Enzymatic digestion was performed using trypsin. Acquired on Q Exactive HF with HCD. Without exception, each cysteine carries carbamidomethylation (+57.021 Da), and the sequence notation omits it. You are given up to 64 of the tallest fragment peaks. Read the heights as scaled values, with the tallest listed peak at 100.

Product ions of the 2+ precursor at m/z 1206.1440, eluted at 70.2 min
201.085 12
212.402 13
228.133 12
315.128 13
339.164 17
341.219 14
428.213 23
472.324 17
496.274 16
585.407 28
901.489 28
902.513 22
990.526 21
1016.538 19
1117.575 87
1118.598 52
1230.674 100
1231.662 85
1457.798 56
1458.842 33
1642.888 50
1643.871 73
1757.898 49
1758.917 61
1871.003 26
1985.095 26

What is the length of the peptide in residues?
It has 23 residues.

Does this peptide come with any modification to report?
Negative.

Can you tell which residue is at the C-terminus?
Arginine, i.e. R.

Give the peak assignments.
1230.674: y11
1117.575: y10
1457.798: y13
1642.888: y15
1757.898: y16
585.407: y5
1871.003: y17
428.213: b5
1016.538: y9
472.324: y4
341.219: internal-NIL
315.128: b4
228.133: internal-NI
201.085: b2

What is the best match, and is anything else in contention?
AEGGILLDGQNILTDNSDIALLR
Match probability: 99%

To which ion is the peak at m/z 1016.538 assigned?
The ion at m/z 1016.538 is y9, corresponding to the last 9 residues (DNSDIALLR), charge 1+.